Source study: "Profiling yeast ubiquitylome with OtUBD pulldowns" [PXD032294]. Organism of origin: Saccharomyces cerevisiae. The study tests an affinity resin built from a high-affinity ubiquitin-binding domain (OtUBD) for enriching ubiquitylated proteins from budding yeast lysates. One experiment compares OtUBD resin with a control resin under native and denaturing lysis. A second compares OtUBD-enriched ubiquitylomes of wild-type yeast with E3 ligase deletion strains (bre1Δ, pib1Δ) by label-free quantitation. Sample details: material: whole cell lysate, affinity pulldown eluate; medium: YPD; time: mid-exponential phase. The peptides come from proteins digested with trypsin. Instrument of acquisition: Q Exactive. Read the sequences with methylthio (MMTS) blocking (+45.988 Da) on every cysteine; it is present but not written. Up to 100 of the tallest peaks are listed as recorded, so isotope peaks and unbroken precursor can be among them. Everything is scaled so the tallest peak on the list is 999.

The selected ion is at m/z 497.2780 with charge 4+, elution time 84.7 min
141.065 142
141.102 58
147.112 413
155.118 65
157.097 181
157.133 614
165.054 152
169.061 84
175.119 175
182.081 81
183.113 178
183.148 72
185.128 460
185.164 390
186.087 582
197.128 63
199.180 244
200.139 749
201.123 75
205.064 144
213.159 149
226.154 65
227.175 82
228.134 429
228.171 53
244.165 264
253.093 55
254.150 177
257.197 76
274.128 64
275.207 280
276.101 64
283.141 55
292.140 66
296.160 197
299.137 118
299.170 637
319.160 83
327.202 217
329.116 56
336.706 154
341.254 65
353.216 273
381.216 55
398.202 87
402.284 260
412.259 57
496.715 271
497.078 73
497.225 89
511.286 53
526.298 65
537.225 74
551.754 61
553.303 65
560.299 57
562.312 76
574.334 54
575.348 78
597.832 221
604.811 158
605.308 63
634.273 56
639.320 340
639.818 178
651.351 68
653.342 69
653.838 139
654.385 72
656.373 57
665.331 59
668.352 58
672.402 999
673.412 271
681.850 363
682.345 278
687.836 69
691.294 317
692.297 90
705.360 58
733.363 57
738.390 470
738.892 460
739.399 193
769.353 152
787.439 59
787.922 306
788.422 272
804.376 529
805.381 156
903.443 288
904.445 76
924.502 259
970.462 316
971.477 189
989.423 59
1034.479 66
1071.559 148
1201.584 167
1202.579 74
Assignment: LANLVIGPHFHDPSNVKK
Estimated probability: 0.99
Modified residues: none | Chemical formula: C91H144N26O24 | Precursor error: -0.9 ppm | Cleavages seen: 14 of 17 | Source protein: tRNA acetyltransferase TAN1 (TAN1, P53072) | Taxon: Saccharomyces cerevisiae | Neutral mass: 1985.083 Da | Order not fixed by the main ion series: L1-A2, S14-V16
Labelled peaks: 147.112 y1, 157.133 a2, 185.128 b2, 257.197 y2-H2O, 275.207 y2, 292.140 GPH internal, 299.137 PSN internal, 299.170 b3, 327.202 NLV internal, 336.706 y6 2+, 398.202 PSNV internal, 412.259 b4, 526.298 PSNVK internal, 575.348 y5, 604.811 y10 2+, 605.308 y10 2+ 13C, 634.273 PHFHD internal, 653.342 y11 2+, 654.385 y6-H2O, 672.402 y6, 681.850 y12 2+, 682.345 y12 2+ 13C, 738.390 y13 2+, 738.892 y13 2+ 13C, 739.399 y13 2+ 13C2, 787.439 y7, 787.922 y14 2+, 788.422 y14 2+ 13C, 924.502 y8, 1071.559 y9